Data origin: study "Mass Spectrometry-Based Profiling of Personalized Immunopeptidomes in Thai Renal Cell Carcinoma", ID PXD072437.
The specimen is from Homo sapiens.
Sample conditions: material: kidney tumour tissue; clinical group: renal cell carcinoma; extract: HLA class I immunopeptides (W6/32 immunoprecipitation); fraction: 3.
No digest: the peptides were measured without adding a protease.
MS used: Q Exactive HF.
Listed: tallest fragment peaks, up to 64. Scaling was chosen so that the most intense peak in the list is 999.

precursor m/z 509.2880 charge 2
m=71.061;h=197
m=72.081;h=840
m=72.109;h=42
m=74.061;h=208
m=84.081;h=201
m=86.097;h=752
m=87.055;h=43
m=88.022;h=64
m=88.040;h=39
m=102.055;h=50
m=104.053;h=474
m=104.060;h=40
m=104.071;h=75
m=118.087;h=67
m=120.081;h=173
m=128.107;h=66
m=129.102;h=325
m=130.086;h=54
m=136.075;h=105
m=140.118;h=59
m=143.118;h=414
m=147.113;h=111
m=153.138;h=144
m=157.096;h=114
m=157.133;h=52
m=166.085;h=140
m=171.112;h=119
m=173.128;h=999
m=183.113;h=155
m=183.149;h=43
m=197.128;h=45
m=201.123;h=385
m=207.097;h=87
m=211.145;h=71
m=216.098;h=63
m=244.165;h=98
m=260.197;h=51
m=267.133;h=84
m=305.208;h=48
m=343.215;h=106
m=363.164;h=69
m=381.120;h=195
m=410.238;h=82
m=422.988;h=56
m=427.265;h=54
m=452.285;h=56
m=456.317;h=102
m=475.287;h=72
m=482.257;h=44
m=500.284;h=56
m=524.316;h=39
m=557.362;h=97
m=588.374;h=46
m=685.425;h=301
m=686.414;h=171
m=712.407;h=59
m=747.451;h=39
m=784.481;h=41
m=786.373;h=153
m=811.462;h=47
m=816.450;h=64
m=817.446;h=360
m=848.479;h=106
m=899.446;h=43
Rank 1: SIMETPVLK
P(correct): 0.99
Chemical formula: C45H80N10O14S; Mass error: +3.8 ppm; Cleavages seen: 5 of 8; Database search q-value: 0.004; Protein match: Structure-specific endonuclease subunit SLX4 (SLX4, Q8IY92); Taxon: Homo sapiens; Precursor neutral mass: 1016.561 Da
Annotated peaks:
72.081  imm. V
74.061  imm. T
84.081  imm. K-NH3
86.097  imm. L/I
102.055  imm. E
104.053  imm. M
129.102  y1-H2O
130.086  y1-NH3
147.113  y1
173.128  a2
183.113  b2-H2O
197.128  internal PV
201.123  b2
260.197  y2
456.317  y4
500.284  prec-H2O++
557.362  y5
817.446  y7